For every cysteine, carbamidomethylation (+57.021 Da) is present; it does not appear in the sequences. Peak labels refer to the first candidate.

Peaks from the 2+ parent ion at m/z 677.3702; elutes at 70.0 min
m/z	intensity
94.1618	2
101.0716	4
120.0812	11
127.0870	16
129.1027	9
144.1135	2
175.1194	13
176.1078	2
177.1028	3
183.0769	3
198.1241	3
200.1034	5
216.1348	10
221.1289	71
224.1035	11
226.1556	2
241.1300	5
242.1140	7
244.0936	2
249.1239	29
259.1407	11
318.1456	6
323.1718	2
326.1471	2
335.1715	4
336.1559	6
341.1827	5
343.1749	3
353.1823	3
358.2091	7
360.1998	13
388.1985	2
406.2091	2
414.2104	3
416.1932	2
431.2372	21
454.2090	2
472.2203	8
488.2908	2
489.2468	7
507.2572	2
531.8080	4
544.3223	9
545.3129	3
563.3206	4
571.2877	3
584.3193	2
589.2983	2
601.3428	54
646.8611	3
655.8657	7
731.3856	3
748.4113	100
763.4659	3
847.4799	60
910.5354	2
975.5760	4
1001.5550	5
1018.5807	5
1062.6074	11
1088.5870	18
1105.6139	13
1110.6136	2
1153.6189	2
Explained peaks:
mz,ion
175.1194,y1
360.1998,y3
431.2372,y4
544.3223,y5
601.3428,y6
748.4113,y7
847.4799,y8
1018.5807,y9
1105.6139,y10
249.1239,b2
336.1559,b3
507.2572,b4
343.1749,y3-NH3
414.2104,y4-NH3
584.3193,y6-NH3
731.3856,y7-NH3
1001.5550,y9-NH3
1088.5870,y10-NH3
318.1456,b3-H2O
489.2468,b4-H2O
589.2983,b5-NH3
221.1289,a2
241.1300,SK(carb)-H2O internal
259.1407,SK(carb) internal
358.2091,SK(carb)V internal
388.1985,FSK(carb)-H2O internal
406.2091,FSK(carb) internal
101.0716,immonium Q
120.0812,immonium F
Putative peptide: TFSK(carb)VFGLAGQR
Confidence: 90%
Mods: carbamylation on K4
Elemental formula: C61H96N18O17
Species: Methanococcus maripaludis
Neutral mass: 1352.726 Da

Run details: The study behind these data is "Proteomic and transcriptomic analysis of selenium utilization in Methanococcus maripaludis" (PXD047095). Biological source: Methanococcus maripaludis. Enzyme used for proteolysis: trypsin. Spectra were acquired by HCD fragmentation; the instrument was Q Exactive.